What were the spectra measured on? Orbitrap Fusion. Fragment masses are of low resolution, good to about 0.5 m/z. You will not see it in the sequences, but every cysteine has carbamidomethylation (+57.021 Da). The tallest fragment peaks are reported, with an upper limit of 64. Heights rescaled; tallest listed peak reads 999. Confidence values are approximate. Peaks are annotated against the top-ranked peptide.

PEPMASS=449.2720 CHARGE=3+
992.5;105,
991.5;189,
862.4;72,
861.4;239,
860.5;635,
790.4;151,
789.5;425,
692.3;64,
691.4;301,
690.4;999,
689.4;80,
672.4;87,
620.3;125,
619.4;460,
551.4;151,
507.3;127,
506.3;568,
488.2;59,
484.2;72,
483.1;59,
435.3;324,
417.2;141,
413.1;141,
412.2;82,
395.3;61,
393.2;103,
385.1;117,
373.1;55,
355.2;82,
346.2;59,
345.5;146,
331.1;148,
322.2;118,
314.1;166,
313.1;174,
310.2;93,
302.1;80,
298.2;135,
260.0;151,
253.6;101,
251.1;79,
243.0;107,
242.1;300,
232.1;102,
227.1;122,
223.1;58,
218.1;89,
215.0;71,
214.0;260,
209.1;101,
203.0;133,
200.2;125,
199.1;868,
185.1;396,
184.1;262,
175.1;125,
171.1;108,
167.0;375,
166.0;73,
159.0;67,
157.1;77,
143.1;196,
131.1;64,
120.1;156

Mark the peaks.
{"y(6)": 690.4, "a(2)": 199.1, "y(8)": 860.5, "y(4)": 506.3, "y(5)": 619.4, "y(7)": 789.5, "y(1)": 185.1, "y(1)-H2O": 167.0, "y(3)": 435.3, "y(6) isotope": 691.4, "y(8) isotope": 861.4, "y(9)": 991.5, "y(7) isotope": 790.4, "y(3)-H2O": 417.2, "y(2)": 298.2, "y(4) isotope": 507.3, "y(5) isotope": 620.3, "b(2)": 227.1, "y(9) isotope": 992.5, "y(4)^2": 253.6, "b(2)-H2O": 209.1, "y(5)^2": 310.2, "y(3)^2": 218.1, "b(3)": 355.2, "y(7)^2": 395.3}

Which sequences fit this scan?
LIQMAVALAHIR[Label:13C(6)15N(4)] - very high, 99%

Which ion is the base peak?
The peak at m/z 690.4 is the ion y(6), which here means the last 6 residues (ALAHIR), charge 1+.